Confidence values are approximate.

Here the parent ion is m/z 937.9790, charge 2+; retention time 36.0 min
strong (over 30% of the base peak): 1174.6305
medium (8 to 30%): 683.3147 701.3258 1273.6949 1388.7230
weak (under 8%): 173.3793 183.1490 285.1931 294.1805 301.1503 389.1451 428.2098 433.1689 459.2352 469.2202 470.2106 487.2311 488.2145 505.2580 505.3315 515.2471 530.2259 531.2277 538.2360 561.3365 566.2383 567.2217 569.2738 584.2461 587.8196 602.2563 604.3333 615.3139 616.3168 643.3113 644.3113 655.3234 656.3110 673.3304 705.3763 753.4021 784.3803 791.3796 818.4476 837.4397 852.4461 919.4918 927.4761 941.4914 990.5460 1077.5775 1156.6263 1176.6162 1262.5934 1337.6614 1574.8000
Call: GGVSWDVPSATLTVAQ[+0.9840]ASK (90%)
Modifications: deamidation on Q16 | Mass error: +0.7 ppm | Share of listed intensity explained: 75% | Bonds covered: 9 of 18 | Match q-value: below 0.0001 | From protein: Protein-export membrane protein SecF (secF, A0A0D8FY72) | Organism: Ferrimicrobium acidiphilum | Measured neutral mass: 1873.943 Da | Residues the ladder does not order: G1-S4, A10-L12, A15-K19
Interpreted peaks: b4 (301.15); internal SWD (389.15); a5 (459.24); b5-H2O (469.22); b5 (487.23); internal VSWD (488.21); y5 (505.26); b6-H2O (584.25); y12^2 (587.82); b6 (602.26); y6 (604.33); a7 (673.33); b7-H2O (683.31); b7 (701.33); y7 (705.38); y10 (990.55); y11 (1077.58); y12-H2O (1156.63); y12 (1174.63); y13 (1273.69); y14 (1388.72); y15 (1574.80)

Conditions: The biological material was derived from Ferrimicrobium acidiphilum DSM 19497. Cells lysed in 1% SDS with sonication, reduced with TCEP, alkylated with iodoacetamide, chloroform-methanol precipitated, trypsin digested, SepPak cleaned, basic reverse phase fractionated into 12 fractions; nano C18 LC on Orbitrap Fusion, DDA HCD. The sample: strain: DSM 19497; material: cells. For digestion, trypsin was used. Recorded with HCD fragmentation (instrument: Orbitrap Fusion).